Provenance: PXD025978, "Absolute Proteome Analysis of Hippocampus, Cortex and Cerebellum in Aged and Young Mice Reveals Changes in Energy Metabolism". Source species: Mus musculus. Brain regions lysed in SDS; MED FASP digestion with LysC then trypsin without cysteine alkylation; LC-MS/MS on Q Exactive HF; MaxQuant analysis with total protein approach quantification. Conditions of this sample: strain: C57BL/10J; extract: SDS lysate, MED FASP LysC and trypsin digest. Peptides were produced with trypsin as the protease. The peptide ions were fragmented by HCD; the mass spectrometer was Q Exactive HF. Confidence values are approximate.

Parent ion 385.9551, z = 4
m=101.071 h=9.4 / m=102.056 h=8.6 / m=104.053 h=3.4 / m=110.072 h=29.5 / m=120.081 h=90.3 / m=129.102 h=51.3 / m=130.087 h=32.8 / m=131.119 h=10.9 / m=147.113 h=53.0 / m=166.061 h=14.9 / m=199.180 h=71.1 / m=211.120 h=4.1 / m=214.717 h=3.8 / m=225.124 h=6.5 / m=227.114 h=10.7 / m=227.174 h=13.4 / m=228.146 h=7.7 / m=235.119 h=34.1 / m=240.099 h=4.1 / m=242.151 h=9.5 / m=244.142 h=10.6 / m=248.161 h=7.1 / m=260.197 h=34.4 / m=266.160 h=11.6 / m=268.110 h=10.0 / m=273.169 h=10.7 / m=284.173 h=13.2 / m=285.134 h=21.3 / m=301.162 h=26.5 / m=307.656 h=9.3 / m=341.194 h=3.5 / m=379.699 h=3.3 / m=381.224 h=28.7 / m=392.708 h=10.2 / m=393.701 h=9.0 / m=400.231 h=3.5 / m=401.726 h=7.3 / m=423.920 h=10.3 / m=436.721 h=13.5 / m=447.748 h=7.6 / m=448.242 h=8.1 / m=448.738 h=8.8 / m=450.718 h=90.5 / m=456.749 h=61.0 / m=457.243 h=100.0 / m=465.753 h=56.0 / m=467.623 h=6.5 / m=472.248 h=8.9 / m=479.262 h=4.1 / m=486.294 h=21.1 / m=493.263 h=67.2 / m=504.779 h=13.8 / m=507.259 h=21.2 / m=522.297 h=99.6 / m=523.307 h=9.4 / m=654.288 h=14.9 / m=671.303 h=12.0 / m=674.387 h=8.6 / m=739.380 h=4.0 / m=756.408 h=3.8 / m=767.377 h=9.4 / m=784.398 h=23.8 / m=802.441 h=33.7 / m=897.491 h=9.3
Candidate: GERRDTANLFPHK
Reliability: 99%
Chemical formula: C66H105N23O20
Monoisotopic mass: 1539.7906 Da
Precursor mass error: +0.4 ppm
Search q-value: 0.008
Protein: Ceruloplasmin (Cp, Q61147)
Residues: 664-676
Species: Mus musculus
Stretches of unproven order: G1-D5, T6-A7
Ion assignments: 102.06 = imm. E; 110.07 = imm. H; 120.08 = imm. F; 129.10 = y1-H2O; 130.09 = y1-NH3; 147.11 = y1; 266.16 = y2-H2O; 284.17 = y2; 307.66 = b5^2+; 381.22 = y3; 393.70 = b7^2+; 450.72 = b8^2+; 507.26 = b9^2+